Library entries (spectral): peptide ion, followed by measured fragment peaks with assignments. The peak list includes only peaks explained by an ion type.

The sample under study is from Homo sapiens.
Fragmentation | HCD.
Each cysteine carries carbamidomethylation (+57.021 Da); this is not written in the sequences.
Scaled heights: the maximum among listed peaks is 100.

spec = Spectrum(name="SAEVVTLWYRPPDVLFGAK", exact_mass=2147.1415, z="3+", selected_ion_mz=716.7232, peakList=[(102.055,22,"immonium E"),(120.081,60,"immonium F"),(129.102,26,"y1-H2O"),(131.082,86,"a2"),(136.076,37,"immonium Y"),(147.113,13,"y1"),(159.076,76,"b2"),(159.090,12,"immonium W"),(187.144,21,"internal TL-CO"),(201.087,10,"internal AE"),(201.123,31,"y2-NH3"),(213.160,7,"internal VL"),(215.139,14,"internal TL"),(229.119,14,"internal EV"),(275.171,11,"y3"),(288.119,80,"b3"),(359.193,8,"a4"),(387.188,26,"b4"),(422.238,10,"y4"),(550.318,10,"y10^2"),(631.847,24,"y11^2"),(634.394,7,"y6"),(724.887,60,"y12^2"),(781.424,38,"y13^2"),(831.956,77,"y14^2"),(832.459,100,"y14^2 13C"),(881.495,97,"y15^2"),(931.022,46,"y16^2"),(943.525,8,"y9"),(995.558,44,"y17^2")])
How sure: secure, 99%

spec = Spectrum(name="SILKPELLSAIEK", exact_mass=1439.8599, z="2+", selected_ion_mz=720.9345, peakList=[(129.102,73,"y1-H2O"),(130.086,3,"y1-NH3"),(147.112,6,"y1"),(173.127,39,"a2"),(199.106,3,"internal PE-CO"),(201.122,36,"b2"),(226.155,2,"internal KP"),(227.101,7,"internal PE"),(242.185,31,"internal LK"),(258.143,12,"y2-H2O"),(276.154,7,"y2"),(314.205,7,"b3"),(340.184,13,"internal PEL"),(389.237,6,"y3"),(425.273,2,"b4-NH3"),(453.267,8,"internal PELL"),(460.274,5,"y4"),(500.285,7,"y9^2"),(540.300,2,"internal PELLS"),(547.305,12,"y5"),(555.825,3,"y10-NH3^2"),(564.334,9,"y10^2"),(611.336,13,"internal PELLSA"),(620.872,2,"y11^2"),(660.387,6,"y6"),(773.472,7,"y7"),(781.476,3,"b7"),(902.511,4,"y8"),(981.564,5,"y9-H2O"),(999.566,100,"y9"),(1052.623,5,"b10"),(1127.661,9,"y10"),(1240.741,5,"y11")])
How sure: secure, 99%

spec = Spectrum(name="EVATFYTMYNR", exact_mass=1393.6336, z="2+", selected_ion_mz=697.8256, peakList=[(102.055,24,"a1"),(112.087,11,"immonium R-NH3"),(120.081,56,"immonium F"),(136.076,45,"immonium Y"),(143.118,7,"internal VA-CO"),(145.097,13,"internal AT-CO"),(155.081,24,"internal AT-H2O"),(158.093,12,"y1-NH3"),(171.112,9,"internal VA"),(173.092,26,"internal AT"),(175.119,66,"y1"),(201.123,100,"a2"),(211.108,12,"b2-H2O"),(229.118,30,"b2"),(265.119,12,"internal YT"),(272.136,7,"y2-NH3"),(282.145,13,"b3-H2O"),(383.193,15,"b4-H2O"),(452.223,12,"y3"),(583.266,20,"y4"),(684.313,57,"y5"),(847.376,66,"y6"),(994.442,32,"y7"),(1095.499,20,"y8"),(1166.528,24,"y9")])
How sure: secure, 99%

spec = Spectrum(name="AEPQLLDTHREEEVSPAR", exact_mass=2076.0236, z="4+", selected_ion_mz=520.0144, peakList=[(172.108,14,"y3^2"),(173.092,92,"a2"),(175.119,20,"y1"),(198.124,14,"internal PQ-CO"),(201.087,41,"b2"),(215.625,6,"y4^2"),(226.119,70,"internal PQ"),(246.156,6,"y2"),(326.181,8,"y3-NH3"),(339.203,24,"internal PQL"),(343.209,52,"y3"),(430.241,46,"y4"),(437.554,25,"y11^3"),(469.994,21,"y16^4"),(470.243,27,"y16^4 13C"),(529.310,15,"y5"),(536.773,10,"y9^2"),(551.287,6,"y14^3"),(551.619,8,"y14^3 13C"),(567.316,14,"internal PQLLD"),(605.304,12,"y10^2"),(626.322,96,"y16^3"),(655.827,48,"y11^2"),(658.355,7,"y6"),(713.340,41,"y12^2"),(769.882,60,"y13^2"),(787.392,4,"y7"),(817.915,8,"y14-NH3^2"),(826.425,100,"y14^2"),(881.946,21,"y15-NH3^2"),(890.455,29,"y15^2"),(890.955,36,"y15^2 13C")])
How sure: secure, 99%

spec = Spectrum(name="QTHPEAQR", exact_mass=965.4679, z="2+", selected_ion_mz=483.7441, peakList=[(110.073,22,"immonium H"),(158.094,1,"y1-NH3"),(175.121,6,"y1"),(202.121,1,"a2"),(212.105,9,"b2-H2O"),(213.089,1,"b2-NH3"),(227.105,1,"internal PE"),(230.116,1,"b2"),(235.121,2,"internal HP"),(239.117,3,"internal TH"),(298.143,1,"internal PEA"),(300.662,6,"y5^2"),(303.181,1,"y2"),(349.166,7,"b3-H2O"),(350.149,13,"b3-NH3"),(360.187,5,"y6-H2O^2"),(367.176,4,"b3"),(369.192,17,"y6^2"),(374.219,9,"y3"),(419.716,1,"y7^2"),(426.203,1,"internal PEAQ"),(474.741,31,"prec-H2O^2"),(475.236,31,"prec-NH3^2"),(503.262,6,"y4"),(576.247,1,"b5-NH3"),(582.304,2,"y5-H2O"),(583.290,4,"y5-NH3"),(600.317,100,"y5"),(719.366,1,"y6-H2O"),(720.357,1,"y6-NH3"),(737.376,20,"y6"),(838.424,1,"y7")])
How sure: secure, 99%

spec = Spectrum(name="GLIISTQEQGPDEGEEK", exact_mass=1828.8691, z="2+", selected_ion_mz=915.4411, peakList=[(129.102,2,"y1-H2O"),(143.118,4,"a2"),(147.112,3,"y1"),(171.112,13,"b2"),(199.180,7,"internal LI-CO"),(201.124,2,"internal IS"),(227.175,3,"internal LI"),(230.112,2,"internal TQ"),(258.145,9,"y2-H2O"),(276.155,9,"y2"),(284.196,100,"b3"),(397.281,12,"b4"),(405.199,2,"y3"),(462.219,26,"y4"),(484.312,9,"b5"),(567.347,7,"b6-H2O"),(591.261,21,"y5"),(773.850,7,"y14^2"),(803.341,23,"y7"),(860.363,59,"y8"),(971.391,22,"y9-NH3"),(988.421,15,"y9"),(1099.444,10,"y10-H2O"),(1117.464,32,"y10"),(1228.499,16,"y11-NH3"),(1245.520,10,"y11"),(1346.573,21,"y12"),(1415.586,3,"y13-H2O"),(1416.601,4,"y13-H2O 13C"),(1433.607,53,"y13"),(1546.680,11,"y14")])
How sure: secure, 99%